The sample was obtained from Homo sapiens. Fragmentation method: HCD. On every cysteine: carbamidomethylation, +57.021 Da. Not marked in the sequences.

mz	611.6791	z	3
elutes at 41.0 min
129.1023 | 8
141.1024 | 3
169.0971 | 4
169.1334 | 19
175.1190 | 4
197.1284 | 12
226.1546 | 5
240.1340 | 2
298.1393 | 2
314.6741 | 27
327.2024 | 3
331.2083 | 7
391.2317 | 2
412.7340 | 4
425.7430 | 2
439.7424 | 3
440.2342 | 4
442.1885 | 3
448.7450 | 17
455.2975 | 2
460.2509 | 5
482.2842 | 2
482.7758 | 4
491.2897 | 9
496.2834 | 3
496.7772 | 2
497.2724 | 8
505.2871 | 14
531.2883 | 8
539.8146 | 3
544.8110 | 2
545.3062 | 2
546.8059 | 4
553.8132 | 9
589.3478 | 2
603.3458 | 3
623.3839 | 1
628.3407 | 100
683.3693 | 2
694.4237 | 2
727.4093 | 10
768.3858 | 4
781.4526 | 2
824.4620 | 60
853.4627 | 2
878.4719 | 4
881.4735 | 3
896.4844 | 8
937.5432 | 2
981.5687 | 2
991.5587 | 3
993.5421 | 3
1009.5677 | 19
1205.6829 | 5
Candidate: KPTKPAASDLPVPAEGVR
How sure: 99%
Modified residues: none
Formula: C81H137N23O25
Theoretical neutral mass: 1832.0156 Da
Share of listed intensity explained: 86%
From protein: Caldesmon (CALD1, Q05682)
Residues: 693-710
Neutral mass: 1832.015 Da
Peak labels:
141.1024	internal PA-CO
169.0971	internal PA
169.1334	internal PV-CO
175.1190	y1
197.1284	internal PV
226.1546	b2
240.1340	internal PAA
298.1393	internal PAE
314.6741	y6²⁺
327.2024	b3
331.2083	y3
391.2317	b8²⁺
412.7340	y8²⁺
439.7424	b9-H2O²⁺
440.2342	b9-NH3²⁺
448.7450	b9²⁺
455.2975	b4
460.2509	y4
496.2834	b10-H2O²⁺
496.7772	b10-NH3²⁺
505.2871	b10²⁺
531.2883	y5
544.8110	b11-H2O²⁺
553.8132	b11²⁺
603.3458	b12²⁺
623.3839	b6
628.3407	y6
694.4237	b7
727.4093	y7
781.4526	b8
824.4620	y8
878.4719	b9-H2O
896.4844	b9
937.5432	y9
981.5687	a10
991.5587	b10-H2O
1009.5677	b10
1205.6829	b12